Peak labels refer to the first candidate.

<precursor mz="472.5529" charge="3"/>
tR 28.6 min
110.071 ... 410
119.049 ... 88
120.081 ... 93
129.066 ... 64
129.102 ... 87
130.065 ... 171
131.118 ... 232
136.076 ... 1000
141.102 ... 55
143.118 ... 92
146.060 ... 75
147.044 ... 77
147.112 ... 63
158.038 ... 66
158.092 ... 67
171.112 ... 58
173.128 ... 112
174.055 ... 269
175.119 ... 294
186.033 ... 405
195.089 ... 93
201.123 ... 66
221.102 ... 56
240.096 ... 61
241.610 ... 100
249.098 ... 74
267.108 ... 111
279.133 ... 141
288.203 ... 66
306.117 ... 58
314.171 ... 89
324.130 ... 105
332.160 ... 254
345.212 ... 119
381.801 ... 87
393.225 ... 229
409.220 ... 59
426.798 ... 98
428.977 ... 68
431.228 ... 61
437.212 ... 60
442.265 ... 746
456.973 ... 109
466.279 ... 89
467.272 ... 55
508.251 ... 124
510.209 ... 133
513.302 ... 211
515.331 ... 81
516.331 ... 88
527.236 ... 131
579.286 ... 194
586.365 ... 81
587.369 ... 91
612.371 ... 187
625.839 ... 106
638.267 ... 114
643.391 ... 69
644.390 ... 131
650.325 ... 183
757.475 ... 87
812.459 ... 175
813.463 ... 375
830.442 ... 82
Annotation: y1 = 175.12, y3 = 393.23, y4 = 508.25, y5 = 579.29, y6 = 650.33, b2 = 195.09, b3 = 324.13, b4 = 510.21, b5 = 638.27, y1-NH3 = 158.09, b3-H2O = 306.12, imm(H) = 110.07, imm(F) = 120.08
Best candidate: HGEWQQAADAFR - firm
PTMs: none; Formula: C62H86N20O19; Theoretical neutral mass: 1414.6378 Da; Mass error: -0.7 ppm; Explained intensity: 22%; Cleavages seen: 9 of 11; Residues the ladder does not order: H1-G2, A10-F11

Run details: Proteolysis: trypsin. Acquisition details: instrument Q Exactive, fragmentation HCD.